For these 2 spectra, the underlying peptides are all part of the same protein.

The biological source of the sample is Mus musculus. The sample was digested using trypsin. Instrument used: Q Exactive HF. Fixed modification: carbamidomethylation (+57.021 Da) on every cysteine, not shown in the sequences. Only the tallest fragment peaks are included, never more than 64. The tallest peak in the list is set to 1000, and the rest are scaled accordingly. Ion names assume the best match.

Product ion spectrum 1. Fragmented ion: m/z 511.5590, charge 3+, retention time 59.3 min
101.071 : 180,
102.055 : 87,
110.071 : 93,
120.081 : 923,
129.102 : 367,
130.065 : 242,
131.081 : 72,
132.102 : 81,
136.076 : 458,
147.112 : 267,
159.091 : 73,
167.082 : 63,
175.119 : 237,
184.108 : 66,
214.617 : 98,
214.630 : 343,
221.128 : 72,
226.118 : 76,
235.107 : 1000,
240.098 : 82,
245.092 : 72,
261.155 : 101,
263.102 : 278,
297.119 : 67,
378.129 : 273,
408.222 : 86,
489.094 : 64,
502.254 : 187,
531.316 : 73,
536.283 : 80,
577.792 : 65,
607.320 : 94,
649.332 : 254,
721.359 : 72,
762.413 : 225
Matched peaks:
- 101.071: imm(Q)
- 102.055: imm(E)
- 120.081: imm(F)
- 129.102: y1-18
- 131.081: y2(2+)
- 147.112: y1
- 235.107: a2
- 245.092: b2-18
- 261.155: y2
- 263.102: b2
- 378.129: b3
- 408.222: y3
- 536.283: y4
- 607.320: y5
- 721.359: y6
ID: DFDFESANAQFNK
Estimated confidence: 99%

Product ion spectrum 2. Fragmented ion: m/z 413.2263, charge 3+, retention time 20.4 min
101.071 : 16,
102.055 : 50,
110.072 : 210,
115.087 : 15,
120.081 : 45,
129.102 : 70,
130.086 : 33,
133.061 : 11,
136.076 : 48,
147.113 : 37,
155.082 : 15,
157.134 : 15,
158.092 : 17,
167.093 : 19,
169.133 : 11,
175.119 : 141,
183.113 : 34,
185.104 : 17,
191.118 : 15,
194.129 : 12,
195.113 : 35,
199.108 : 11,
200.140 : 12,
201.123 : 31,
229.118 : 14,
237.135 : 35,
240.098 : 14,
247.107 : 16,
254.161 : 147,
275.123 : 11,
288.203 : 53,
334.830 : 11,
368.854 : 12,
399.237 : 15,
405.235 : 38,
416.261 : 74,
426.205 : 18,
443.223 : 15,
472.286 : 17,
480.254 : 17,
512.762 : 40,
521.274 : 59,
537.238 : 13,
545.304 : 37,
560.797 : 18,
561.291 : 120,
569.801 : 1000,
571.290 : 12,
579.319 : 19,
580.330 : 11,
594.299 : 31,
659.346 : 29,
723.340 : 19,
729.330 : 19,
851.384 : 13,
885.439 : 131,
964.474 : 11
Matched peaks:
- 101.071: imm(Q)
- 102.055: imm(E)
- 158.092: y1-17
- 169.133: a2
- 175.119: y1
- 254.161: internal PR
- 288.203: y2
- 399.237: y3-17
- 416.261: y3
- 443.223: y7(2+)
- 480.254: internal PRPE
- 512.762: y8-17(2+)
- 521.274: y8(2+)
- 545.304: y4
- 560.797: y9-18(2+)
- 561.291: y9-17(2+)
- 569.801: y9(2+)
- 579.319: b5
- 594.299: internal PRPEN
- 659.346: y5
- 723.340: internal PRPENE
- 885.439: y7
ID: VPRPENEQLR
Estimated confidence: 99%

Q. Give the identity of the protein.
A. Protein LSM14 homolog A (Lsm14a, Q8K2F8).

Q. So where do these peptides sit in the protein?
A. VPRPENEQLR (244-253), DFDFESANAQFNK (294-306).

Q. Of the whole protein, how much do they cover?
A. Residue count: 23 covered of 462 total (5%).